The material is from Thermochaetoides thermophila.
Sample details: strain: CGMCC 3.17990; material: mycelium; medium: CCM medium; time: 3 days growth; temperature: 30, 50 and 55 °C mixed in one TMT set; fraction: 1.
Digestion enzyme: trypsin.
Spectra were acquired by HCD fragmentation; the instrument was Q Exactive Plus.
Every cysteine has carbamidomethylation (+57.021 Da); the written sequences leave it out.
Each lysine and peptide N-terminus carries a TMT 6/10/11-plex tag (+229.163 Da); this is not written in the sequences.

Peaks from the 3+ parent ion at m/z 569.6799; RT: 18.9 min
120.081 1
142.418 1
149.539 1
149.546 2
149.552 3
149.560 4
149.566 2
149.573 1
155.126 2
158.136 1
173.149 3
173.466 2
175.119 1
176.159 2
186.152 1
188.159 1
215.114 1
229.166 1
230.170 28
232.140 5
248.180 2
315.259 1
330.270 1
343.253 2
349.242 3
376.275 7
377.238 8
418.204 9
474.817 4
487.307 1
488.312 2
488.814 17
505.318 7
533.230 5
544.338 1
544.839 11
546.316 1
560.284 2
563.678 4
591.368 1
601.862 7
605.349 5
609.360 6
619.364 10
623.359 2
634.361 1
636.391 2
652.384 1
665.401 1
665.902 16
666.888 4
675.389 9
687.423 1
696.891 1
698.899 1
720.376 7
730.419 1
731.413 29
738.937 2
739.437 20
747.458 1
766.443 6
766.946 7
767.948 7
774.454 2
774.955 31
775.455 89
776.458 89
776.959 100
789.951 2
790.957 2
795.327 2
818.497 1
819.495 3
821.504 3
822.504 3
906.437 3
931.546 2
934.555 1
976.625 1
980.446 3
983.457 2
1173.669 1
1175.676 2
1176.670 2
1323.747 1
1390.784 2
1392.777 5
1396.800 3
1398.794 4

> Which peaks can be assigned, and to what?
F immonium	120.081
intact tag	230.170
a1	349.242
y1	376.275
b1	377.238
y2-H2O	487.307
b4^2	488.814
y2	505.318
y5^2	544.839
p-H2O^3	563.678
a3	591.368
b6^2	601.862
y6^2	609.360
b3	619.364
y3	634.361
y7^2	665.902
y4	731.413
b4	976.625

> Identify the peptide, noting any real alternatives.
- FLEKPEEK [confident]

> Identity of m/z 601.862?
Identity of m/z 601.862: b6^2 - the first 6 residues (FLEKPE), charge 2+.

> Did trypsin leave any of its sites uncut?
It has none.

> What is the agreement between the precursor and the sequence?
By calculation the m/z is 569.6814, which means an error of -2.6 ppm.